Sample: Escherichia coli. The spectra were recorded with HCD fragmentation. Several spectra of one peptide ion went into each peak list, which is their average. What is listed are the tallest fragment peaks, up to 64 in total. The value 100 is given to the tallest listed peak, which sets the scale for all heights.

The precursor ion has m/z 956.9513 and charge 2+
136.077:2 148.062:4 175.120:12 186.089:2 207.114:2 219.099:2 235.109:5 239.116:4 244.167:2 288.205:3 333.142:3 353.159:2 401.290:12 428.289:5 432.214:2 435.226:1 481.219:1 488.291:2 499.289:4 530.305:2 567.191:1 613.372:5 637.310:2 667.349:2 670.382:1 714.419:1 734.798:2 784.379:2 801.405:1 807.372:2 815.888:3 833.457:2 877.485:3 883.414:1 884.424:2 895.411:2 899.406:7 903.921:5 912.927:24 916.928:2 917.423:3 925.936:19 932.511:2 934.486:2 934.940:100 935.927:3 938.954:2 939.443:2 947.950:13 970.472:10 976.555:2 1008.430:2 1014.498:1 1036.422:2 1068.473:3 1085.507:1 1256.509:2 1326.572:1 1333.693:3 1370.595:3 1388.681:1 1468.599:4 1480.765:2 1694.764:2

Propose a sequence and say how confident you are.
THNQGVFDVYTPDILR with a potassium ion in place of a proton (+37.956 Da) (unlocalised)
Certainty: 99%

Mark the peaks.
175.12 = y1, 288.21 = y2, 401.29 = y3, 613.37 = y5, 714.42 = y6, 877.49 = y7, 976.56 = y8, 239.12 = b2, 353.16 = b3, 481.22 = b4, 637.31 = b6, 784.38 = b7, 499.29 = y4-17, 947.95 = p-18(2+), 136.08 = Imm-Y

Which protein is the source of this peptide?
Formate acetyltransferase 1 (pflB, P09373), residues 144 to 159.

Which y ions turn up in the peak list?
y1, y2, y3, y5, y6, y7 and y8.

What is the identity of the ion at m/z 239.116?
m/z 239.116 is due to b2, that is, the first 2 residues (TH), charge 1+.

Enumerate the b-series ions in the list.
b2, b3, b4, b6 and b7.